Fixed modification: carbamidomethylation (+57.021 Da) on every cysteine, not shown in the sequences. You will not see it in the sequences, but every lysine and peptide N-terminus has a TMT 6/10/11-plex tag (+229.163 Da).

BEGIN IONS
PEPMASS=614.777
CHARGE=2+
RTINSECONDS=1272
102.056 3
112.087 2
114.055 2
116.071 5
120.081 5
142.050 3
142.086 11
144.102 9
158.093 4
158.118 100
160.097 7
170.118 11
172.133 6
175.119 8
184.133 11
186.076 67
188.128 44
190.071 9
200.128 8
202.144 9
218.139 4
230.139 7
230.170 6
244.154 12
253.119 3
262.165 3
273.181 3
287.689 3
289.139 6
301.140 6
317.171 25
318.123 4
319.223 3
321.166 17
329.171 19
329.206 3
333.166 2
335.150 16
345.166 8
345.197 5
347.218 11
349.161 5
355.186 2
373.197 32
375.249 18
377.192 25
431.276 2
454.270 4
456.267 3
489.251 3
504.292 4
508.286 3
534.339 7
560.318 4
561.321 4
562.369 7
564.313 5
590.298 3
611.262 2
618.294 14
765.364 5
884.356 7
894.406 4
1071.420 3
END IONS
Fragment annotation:
Imm-E	102.06
Imm-R-NH3	112.09
Imm-F	120.08
y1-NH3	158.09
y1	175.12
cleaved tag	230.17
y2-NH3	318.12
y2	335.15
b1	345.20
b3	489.25
a4	590.30
y4	611.26
b4	618.29
b5	765.36
y7	884.36
b6	894.41
Proposed peptide: DSGEFECR (highly likely, 90%)
PTMs: only the fixed ones; Explained intensity: 14%; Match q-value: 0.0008; Source protein: Obscurin-like protein 1 (Obsl1, D3YYU8); Species: Mus musculus; Precursor neutral mass: 1227.539 Da

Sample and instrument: Sample species: Mus musculus. Sample conditions: strain: C57BL/6 background; material: tibialis anterior muscle; health: mixed: healthy and Duchenne muscular dystrophy models; multiplexed genotypes: wild type, mdx, mdx52 (3 mice each); fraction: IEF fraction 18. Protease used: trypsin. Spectra were recorded on Q Exactive using HCD fragmentation.